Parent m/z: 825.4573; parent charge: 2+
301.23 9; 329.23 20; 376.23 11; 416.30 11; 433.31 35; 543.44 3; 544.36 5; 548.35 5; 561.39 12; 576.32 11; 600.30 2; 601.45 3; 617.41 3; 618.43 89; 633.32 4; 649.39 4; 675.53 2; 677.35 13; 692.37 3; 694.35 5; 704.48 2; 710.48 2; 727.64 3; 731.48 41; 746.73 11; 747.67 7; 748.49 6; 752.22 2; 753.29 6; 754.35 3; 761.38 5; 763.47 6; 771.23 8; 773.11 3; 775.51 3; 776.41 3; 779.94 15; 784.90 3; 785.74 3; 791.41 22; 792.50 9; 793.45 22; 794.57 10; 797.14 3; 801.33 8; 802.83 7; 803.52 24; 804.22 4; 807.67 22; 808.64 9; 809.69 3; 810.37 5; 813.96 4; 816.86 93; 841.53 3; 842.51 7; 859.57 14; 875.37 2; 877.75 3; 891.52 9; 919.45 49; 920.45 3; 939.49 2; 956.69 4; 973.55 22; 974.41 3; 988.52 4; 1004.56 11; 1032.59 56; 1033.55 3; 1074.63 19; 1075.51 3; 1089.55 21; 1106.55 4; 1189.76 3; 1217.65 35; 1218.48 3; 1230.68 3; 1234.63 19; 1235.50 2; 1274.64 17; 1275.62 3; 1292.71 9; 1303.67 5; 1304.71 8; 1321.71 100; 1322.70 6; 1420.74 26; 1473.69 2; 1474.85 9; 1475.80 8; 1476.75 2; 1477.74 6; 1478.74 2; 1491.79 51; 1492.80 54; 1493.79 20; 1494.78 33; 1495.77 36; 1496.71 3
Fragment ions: 376.23 is y1 | 433.31 is y2 | 561.39 is y3 | 618.43 is y4 | 731.48 is y5 | 859.57 is y6 | 973.55 is y7 | 1074.63 is y8 | 1234.63 is y9 | 1321.71 is y10 | 329.23 is b1 | 416.30 is b2 | 576.32 is b3 | 677.35 is b4 | 791.41 is b5 | 919.45 is b6 | 1032.59 is b7 | 1089.55 is b8 | 1217.65 is b9 | 1274.64 is b10 | 543.44 is y3-H2O | 544.36 is y3-NH3 | 601.45 is y4-NH3 | 841.53 is y6-H2O | 842.51 is y6-NH3 | 1303.67 is y10-H2O | 1304.71 is y10-NH3 | 301.23 is a1 | 548.35 is a3 | 649.39 is a4 | 891.52 is a6 | 1004.56 is a7 | 816.86 is precursor-H2O²⁺ | 792.50 is b5 M+1 | 920.45 is b6 M+1 | 974.41 is y7 M+1 | 1033.55 is b7 M+1 | 1075.51 is y8 M+1 | 1218.48 is b9 M+1 | 1235.50 is y9 M+1 | 1275.62 is b10 M+1 | 1322.70 is y10 M+1
Top candidate: [TMT6plex]-VSC[Carbamidomethyl]TNQLGQGK[TMT6plex]
Estimated probability: 99%
Mods: a TMT 6/10/11-plex tag on the N-terminus, carbamidomethylation on C3 and a TMT 6/10/11-plex tag on K11
Calculated monoisotopic mass: 1648.8972 Da
Error: +1.7 ppm
Matched intensity: 61%
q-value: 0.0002
Source protein: Mismatch repair endonuclease PMS2 (PMS2, P54278)
Protein positions: 200-210
Neutral mass: 1648.900 Da
Residues whose order the peaks leave open: none

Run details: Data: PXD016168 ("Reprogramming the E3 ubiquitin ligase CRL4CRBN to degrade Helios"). The sample was prepared from Homo sapiens. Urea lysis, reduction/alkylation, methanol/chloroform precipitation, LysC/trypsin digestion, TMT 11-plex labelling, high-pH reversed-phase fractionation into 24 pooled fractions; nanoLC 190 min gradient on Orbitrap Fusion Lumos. The sample: run type: fraction series; strain: Jurkat; material: cells; health: T-cell acute lymphoblastic leukemia cell line; time: 4 hours; tmt channels: vehicle (DMSO) x3, ALV1 1 µM, ALV2 1 µM; fraction: 9. Proteolytic enzyme: trypsin. Spectra were acquired by CID fragmentation; the instrument was Orbitrap Fusion Lumos. Fragment masses are of low resolution, good to about 0.5 m/z.